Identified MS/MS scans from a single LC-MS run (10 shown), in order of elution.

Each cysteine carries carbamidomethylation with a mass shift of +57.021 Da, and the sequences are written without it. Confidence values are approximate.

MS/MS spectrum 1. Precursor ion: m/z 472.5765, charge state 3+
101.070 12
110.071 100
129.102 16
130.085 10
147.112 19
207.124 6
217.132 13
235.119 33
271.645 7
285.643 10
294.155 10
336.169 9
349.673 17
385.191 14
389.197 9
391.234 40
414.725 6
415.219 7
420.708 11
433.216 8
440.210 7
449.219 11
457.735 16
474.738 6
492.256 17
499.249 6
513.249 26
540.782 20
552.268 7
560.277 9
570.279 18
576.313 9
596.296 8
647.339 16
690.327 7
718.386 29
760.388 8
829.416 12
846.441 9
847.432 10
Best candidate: HPTPHQAAGQPFK (confidence 99%)
Calculated monoisotopic mass: 1414.7106 Da
Assigned peaks: 101.070 (imm Q) | 110.071 (imm H) | 129.102 (y(1)-H2O) | 130.085 (y(1)-NH3) | 147.112 (y(1)) | 207.124 (a(2)) | 235.119 (b(2)) | 285.643 (b(5)^2) | 336.169 (b(3)) | 349.673 (b(6)^2) | 385.191 (b(7)^2) | 391.234 (y(3)) | 420.708 (b(8)^2) | 433.216 (b(4)) | 440.210 (b(9)-H2O^2) | 449.219 (b(9)^2) | 492.256 (y(9)^2) | 513.249 (b(10)^2) | 540.782 (y(10)^2) | 552.268 (b(5)-H2O) | 570.279 (b(5)) | 576.313 (y(5)) | 718.386 (y(7)) | 829.416 (y(8)-NH3) | 846.441 (y(8))

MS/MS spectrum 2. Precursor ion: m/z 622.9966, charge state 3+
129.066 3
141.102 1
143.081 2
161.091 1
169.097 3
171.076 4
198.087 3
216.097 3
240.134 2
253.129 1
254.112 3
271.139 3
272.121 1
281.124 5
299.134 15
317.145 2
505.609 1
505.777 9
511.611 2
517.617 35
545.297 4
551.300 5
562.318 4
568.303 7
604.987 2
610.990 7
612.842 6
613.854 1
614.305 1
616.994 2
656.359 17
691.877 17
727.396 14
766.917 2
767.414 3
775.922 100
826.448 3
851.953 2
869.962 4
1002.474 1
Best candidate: GASTPAASTLPTANGARPAR (confidence 90%)
Calculated monoisotopic mass: 1865.9708 Da
Assigned peaks: 129.066 (b(2)) | 141.102 (internal PA-CO) | 143.081 (internal AA) | 169.097 (internal PA) | 198.087 (b(3)-H2O) | 216.097 (b(3)) | 240.134 (internal PAA) | 299.134 (b(4)-H2O) | 317.145 (b(4)) | 505.777 (y(10)^2) | 551.300 (y(17)^3) | 562.318 (y(11)^2) | 612.842 (y(12)^2) | 616.994 (prec-H2O^3) | 656.359 (y(13)^2) | 691.877 (y(14)^2) | 727.396 (y(15)^2) | 766.917 (y(16)-H2O^2) | 767.414 (y(16)-NH3^2) | 775.922 (y(16)^2) | 826.448 (y(17)^2) | 869.962 (y(18)^2)

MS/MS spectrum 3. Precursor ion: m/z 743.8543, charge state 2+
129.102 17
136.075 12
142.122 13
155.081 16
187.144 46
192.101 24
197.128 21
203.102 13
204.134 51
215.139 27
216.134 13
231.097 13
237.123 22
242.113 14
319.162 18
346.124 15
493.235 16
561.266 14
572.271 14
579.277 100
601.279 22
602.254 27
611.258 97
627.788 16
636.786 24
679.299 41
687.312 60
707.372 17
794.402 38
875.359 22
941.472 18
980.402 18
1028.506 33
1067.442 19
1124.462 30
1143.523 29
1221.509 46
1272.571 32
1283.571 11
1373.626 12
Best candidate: ITEDSFSKPYDGK (confidence 99%)
Calculated monoisotopic mass: 1485.6987 Da
Assigned peaks: 129.102 (y(1)-H2O) | 136.075 (imm Y) | 187.144 (a(2)) | 197.128 (b(2)-H2O) | 203.102 (internal TE-CO) | 204.134 (y(2)) | 215.139 (b(2)) | 216.134 (internal SK) | 231.097 (internal TE) | 319.162 (y(3)) | 346.124 (internal TED) | 561.266 (y(5)-H2O) | 572.271 (y(10)^2) | 579.277 (y(5)) | 627.788 (y(11)-H2O^2) | 636.786 (y(11)^2) | 687.312 (y(12)^2) | 707.372 (y(6)) | 794.402 (y(7)) | 941.472 (y(8)) | 1028.506 (y(9)) | 1143.523 (y(10)) | 1272.571 (y(11)) | 1283.571 (b(11)) | 1373.626 (y(12))

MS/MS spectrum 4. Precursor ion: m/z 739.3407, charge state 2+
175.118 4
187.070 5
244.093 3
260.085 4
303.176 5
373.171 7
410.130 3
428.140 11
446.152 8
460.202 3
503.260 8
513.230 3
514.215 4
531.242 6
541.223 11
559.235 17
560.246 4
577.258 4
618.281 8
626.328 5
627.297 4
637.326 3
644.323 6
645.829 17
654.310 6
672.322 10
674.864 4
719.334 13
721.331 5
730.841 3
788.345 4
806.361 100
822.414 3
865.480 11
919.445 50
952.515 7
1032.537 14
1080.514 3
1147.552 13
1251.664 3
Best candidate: ADGSDLISTDAEQR (confidence 99%)
Calculated monoisotopic mass: 1476.6692 Da
Assigned peaks: 175.118 (y(1)) | 187.070 (b(2)) | 244.093 (b(3)) | 260.085 (internal DGS) | 303.176 (y(2)) | 373.171 (internal GSDL) | 428.140 (b(5)-H2O) | 446.152 (b(5)) | 503.260 (y(4)) | 531.242 (a(6)) | 541.223 (b(6)-H2O) | 559.235 (b(6)) | 618.281 (y(5)) | 644.323 (a(7)) | 654.310 (b(7)-H2O) | 672.322 (b(7)) | 719.334 (y(6)) | 730.841 (prec-NH3^2) | 788.345 (y(7)-H2O) | 806.361 (y(7)) | 919.445 (y(8)) | 1032.537 (y(9)) | 1147.552 (y(10))

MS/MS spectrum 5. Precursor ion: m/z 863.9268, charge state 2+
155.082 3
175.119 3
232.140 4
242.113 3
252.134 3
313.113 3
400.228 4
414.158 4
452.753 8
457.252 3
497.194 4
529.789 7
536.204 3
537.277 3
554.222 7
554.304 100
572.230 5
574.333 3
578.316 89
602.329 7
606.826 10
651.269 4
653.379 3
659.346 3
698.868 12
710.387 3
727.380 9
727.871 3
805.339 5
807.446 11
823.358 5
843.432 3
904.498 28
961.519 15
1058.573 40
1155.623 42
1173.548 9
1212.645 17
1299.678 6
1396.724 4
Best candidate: GDTGPSGPPGPPGVPGPAGR (confidence 99%)
Calculated monoisotopic mass: 1725.8434 Da
Assigned peaks: 155.082 (internal GP) | 175.119 (y(1)) | 232.140 (y(2)) | 242.113 (internal GPS) | 252.134 (internal GPP) | 313.113 (b(4)-H2O) | 400.228 (y(4)) | 452.753 (y(10)^2) | 457.252 (y(5)) | 497.194 (b(6)-H2O) | 529.789 (y(12)^2) | 537.277 (y(6)-NH3) | 554.222 (b(7)-H2O) | 554.304 (y(6)) | 572.230 (b(7)) | 578.316 (y(13)^2) | 606.826 (y(14)^2) | 651.269 (b(8)-H2O) | 698.868 (y(16)^2) | 710.387 (y(8)) | 727.380 (y(17)^2) | 805.339 (b(10)-H2O) | 807.446 (y(9)) | 823.358 (b(10)) | 904.498 (y(10)) | 961.519 (y(11)) | 1058.573 (y(12)) | 1155.623 (y(13)) | 1173.548 (b(14)) | 1212.645 (y(14)) | 1299.678 (y(15)) | 1396.724 (y(16))

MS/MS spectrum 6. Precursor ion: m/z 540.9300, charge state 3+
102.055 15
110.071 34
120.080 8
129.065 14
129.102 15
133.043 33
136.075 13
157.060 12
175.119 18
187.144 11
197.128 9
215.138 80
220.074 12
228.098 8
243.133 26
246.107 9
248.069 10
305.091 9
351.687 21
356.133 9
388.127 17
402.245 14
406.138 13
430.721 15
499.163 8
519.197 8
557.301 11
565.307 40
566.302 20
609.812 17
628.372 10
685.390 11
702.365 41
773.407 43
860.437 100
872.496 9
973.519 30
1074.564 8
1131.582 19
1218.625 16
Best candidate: LECSGTISAHYNLR (confidence 99%)
Calculated monoisotopic mass: 1619.7726 Da
Assigned peaks: 102.055 (imm E) | 110.071 (imm H) | 133.043 (imm C(cam)) | 136.075 (imm Y) | 175.119 (y(1)) | 215.138 (a(2)) | 220.074 (internal CS-CO) | 228.098 (internal SGT-H2O) | 243.133 (b(2)) | 246.107 (internal SGT) | 248.069 (internal CS) | 305.091 (internal CSG) | 351.687 (y(5)^2) | 402.245 (y(3)) | 406.138 (internal CSGT) | 430.721 (y(7)^2) | 557.301 (y(10)-H2O^2) | 565.307 (y(4)) | 566.302 (y(10)^2) | 609.812 (y(11)^2) | 702.365 (y(5)) | 773.407 (y(6)) | 860.437 (y(7)) | 973.519 (y(8)) | 1074.564 (y(9)) | 1131.582 (y(10)) | 1218.625 (y(11))

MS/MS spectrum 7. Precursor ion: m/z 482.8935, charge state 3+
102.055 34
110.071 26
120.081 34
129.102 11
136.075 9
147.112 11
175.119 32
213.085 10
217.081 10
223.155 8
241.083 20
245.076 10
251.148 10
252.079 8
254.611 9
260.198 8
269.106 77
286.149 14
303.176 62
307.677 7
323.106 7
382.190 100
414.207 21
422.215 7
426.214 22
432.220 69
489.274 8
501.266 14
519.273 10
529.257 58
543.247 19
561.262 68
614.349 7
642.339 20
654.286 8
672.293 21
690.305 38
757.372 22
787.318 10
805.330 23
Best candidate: MHIFLDEEEQR (confidence 99%)
Calculated monoisotopic mass: 1445.6609 Da
Assigned peaks: 102.055 (imm E) | 110.071 (imm H) | 120.081 (imm F) | 175.119 (y(1)) | 217.081 (internal DE-CO) | 223.155 (internal HI-CO) | 245.076 (internal DE) | 251.148 (internal HI) | 269.106 (b(2)) | 286.149 (y(2)-NH3) | 303.176 (y(2)) | 382.190 (b(3)) | 414.207 (y(3)-H2O) | 432.220 (y(3)) | 501.266 (a(4)) | 529.257 (b(4)) | 543.247 (y(4)-H2O) | 561.262 (y(4)) | 614.349 (a(5)) | 642.339 (b(5)) | 672.293 (y(5)-H2O) | 690.305 (y(5)) | 757.372 (b(6)) | 787.318 (y(6)-H2O) | 805.330 (y(6))

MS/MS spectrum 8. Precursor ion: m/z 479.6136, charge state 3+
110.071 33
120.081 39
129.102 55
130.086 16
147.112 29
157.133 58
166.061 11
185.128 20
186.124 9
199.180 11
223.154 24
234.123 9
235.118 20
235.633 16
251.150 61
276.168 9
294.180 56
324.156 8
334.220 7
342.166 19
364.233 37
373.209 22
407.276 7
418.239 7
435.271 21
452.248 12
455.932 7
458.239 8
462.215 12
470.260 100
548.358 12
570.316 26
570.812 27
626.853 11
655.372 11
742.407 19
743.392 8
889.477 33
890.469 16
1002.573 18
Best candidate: ALLHIFSGKPPEK (confidence 99%)
Calculated monoisotopic mass: 1435.8187 Da
Assigned peaks: 110.071 (imm H) | 120.081 (imm F) | 129.102 (y(1)-H2O) | 130.086 (y(1)-NH3) | 147.112 (y(1)) | 157.133 (a(2)) | 185.128 (b(2)) | 186.124 (internal GK) | 223.154 (internal LH-CO) | 235.633 (y(4)^2) | 251.150 (internal LH) | 324.156 (internal PPE) | 364.233 (internal LLH) | 373.209 (y(3)) | 407.276 (a(4)) | 418.239 (y(11)^3) | 435.271 (b(4)) | 452.248 (y(4)-H2O) | 455.932 (y(12)^3) | 470.260 (y(4)) | 548.358 (b(5)) | 570.316 (y(10)^2) | 626.853 (y(11)^2) | 655.372 (y(6)) | 742.407 (y(7)) | 889.477 (y(8)) | 1002.573 (y(9))

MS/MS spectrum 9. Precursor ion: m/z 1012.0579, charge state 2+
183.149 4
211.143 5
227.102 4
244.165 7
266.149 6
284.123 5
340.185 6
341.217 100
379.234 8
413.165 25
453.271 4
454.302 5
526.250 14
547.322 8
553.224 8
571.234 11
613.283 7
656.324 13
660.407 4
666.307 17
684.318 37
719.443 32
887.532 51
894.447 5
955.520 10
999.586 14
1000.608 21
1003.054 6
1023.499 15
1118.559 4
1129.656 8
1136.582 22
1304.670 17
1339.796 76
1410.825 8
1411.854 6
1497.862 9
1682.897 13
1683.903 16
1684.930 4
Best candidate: LPEGESAPLELPAPPALPPK (confidence 99%)
Calculated monoisotopic mass: 2022.1037 Da
Assigned peaks: 183.149 (a(2)) | 211.143 (b(2)) | 227.102 (internal PE) | 244.165 (y(2)) | 266.149 (internal PAP) | 284.123 (internal PEG) | 340.185 (b(3)) | 341.217 (y(3)) | 379.234 (internal LPAP) | 413.165 (internal PEGE) | 453.271 (internal PLEL) | 454.302 (y(4)) | 526.250 (b(5)) | 547.322 (internal PAPPAL) | 571.234 (internal PEGESA) | 613.283 (b(6)) | 656.324 (a(7)) | 666.307 (b(7)-H2O) | 684.318 (b(7)) | 719.443 (y(7)) | 887.532 (y(9)) | 894.447 (b(9)) | 955.520 (y(19)^2) | 1000.608 (y(10)) | 1003.054 (prec-H2O^2) | 1023.499 (b(10)) | 1118.559 (b(11)-H2O) | 1129.656 (y(11)) | 1136.582 (b(11)) | 1304.670 (b(13)) | 1339.796 (y(13)) | 1410.825 (y(14)) | 1497.862 (y(15)) | 1682.897 (b(17)) | 1683.903 (b(17) iso1)

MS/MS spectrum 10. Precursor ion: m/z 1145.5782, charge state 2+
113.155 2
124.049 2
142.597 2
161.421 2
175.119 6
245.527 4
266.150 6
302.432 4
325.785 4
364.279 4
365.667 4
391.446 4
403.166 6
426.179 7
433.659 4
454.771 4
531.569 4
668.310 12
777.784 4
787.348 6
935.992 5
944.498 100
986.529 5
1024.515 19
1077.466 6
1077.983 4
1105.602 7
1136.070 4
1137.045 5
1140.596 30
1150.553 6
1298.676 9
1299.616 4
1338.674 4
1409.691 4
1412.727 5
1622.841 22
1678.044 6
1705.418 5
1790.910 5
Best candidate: LECPPAPINGTPGPPLDFLER (confidence 90%)
Calculated monoisotopic mass: 2289.1464 Da
Assigned peaks: 175.119 (y(1)) | 266.150 (internal PPA) | 403.166 (b(3)) | 426.179 (internal CPPA) | 668.310 (b(6)) | 935.992 (y(18)-NH3^2) | 944.498 (y(18)^2) | 986.529 (y(8)) | 1024.515 (y(19)^2) | 1137.045 (prec-NH3^2) | 1140.596 (y(10)) | 1150.553 (b(11)) | 1298.676 (y(12)) | 1412.727 (y(13)) | 1622.841 (y(15)) | 1790.910 (y(17))

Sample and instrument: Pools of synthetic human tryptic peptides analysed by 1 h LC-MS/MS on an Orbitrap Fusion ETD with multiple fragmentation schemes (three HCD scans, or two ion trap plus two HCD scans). Conditions of this sample: run type: standard. Dissociation method: HCD. No biological sample was used; the peptides were synthesised.